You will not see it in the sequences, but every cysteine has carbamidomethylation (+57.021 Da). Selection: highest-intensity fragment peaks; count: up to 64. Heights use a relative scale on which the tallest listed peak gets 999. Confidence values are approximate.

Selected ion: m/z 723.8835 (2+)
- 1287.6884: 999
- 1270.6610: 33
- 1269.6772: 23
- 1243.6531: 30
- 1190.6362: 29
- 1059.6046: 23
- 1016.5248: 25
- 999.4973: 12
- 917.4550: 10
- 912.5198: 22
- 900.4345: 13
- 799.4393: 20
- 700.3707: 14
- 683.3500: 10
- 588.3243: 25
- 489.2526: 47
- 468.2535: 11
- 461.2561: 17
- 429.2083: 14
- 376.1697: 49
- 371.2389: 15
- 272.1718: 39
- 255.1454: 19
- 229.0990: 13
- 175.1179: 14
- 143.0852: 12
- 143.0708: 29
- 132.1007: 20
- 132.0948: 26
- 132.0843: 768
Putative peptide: [Dimethyl]-MPMFIVNTNVPR, probability 0.90
PTMs: dimethylation on the N-terminus
Formula: C65H107N17O16S2
Theoretical neutral mass: 1445.7523 Da
Mass error: +0.1 ppm
Matched intensity: 91%
Bonds covered: 9 of 11
Protein match: Macrophage migration inhibitory factor (Mif, P34884)
Protein's organism: Mus musculus
Neutral mass: 1445.752 Da
Order not shown by the fragments: N7-N9
Ions assigned: y1 +R = 175.1179 | y2 +P = 272.1718 | y3 +V = 371.2389 | y6 +NTN = 700.3707 | y7 +V = 799.4393 | y8 +I = 912.5198 | y9 +F = 1059.6046 | y10 +M = 1190.6362 | y11 +P = 1287.6884 | y2-NH3 = 255.1454 | y4-NH3 = 468.2535 | y6-NH3 = 683.3500 | y11-H2O = 1269.6772 | y11-NH3 = 1270.6610 | a1 = 132.0843 | internal-PM = 229.0990 | internal-PMF = 376.1697 | internal-VNTN = 429.2083 | internal-PMFI = 489.2526

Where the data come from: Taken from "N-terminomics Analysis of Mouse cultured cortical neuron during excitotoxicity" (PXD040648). The sample analysed here came from Mus musculus. Conditions of this sample: strain: C57BL/6; material: primary cortical neurons (embryonic, 7 days in vitro); medium: neurobasal medium with B27; extract: N-terminal peptide enrichment (TAILS); fraction: fraction 2. Proteins were digested with trypsin. Fragmentation: HCD; instrument: LTQ Orbitrap.